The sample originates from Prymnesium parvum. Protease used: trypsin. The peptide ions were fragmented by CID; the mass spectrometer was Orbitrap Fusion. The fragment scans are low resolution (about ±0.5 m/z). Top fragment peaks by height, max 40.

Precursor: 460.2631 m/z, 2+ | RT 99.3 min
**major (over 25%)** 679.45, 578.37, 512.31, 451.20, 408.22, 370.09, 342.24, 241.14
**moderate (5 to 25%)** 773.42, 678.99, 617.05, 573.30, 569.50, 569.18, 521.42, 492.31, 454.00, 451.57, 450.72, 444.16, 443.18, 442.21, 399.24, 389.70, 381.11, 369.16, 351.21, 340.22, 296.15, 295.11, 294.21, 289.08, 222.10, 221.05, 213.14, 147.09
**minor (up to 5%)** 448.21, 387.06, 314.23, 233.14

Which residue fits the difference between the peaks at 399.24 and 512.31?
It works out to 113.07, which fits leucine or isoleucine (L/I) (residue mass 113.08).

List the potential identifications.
[+27.9949]-IVTGIGGFK [90%]

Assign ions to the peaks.
147.09 is y1 | 213.14 is a2 | 241.14 is b2 | 294.21 is y2 | 314.23 is a3 | 340.22 is y7^2 | 342.24 is b3 | 351.21 is y3 | 389.70 is y8^2 | 399.24 is b4 | 408.22 is y4 | 451.20 is p-H2O^2 | 512.31 is b5 | 521.42 is y5 | 578.37 is y6 | 679.45 is y7 | 773.42 is b8

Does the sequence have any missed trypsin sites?
Missed cleavages: none.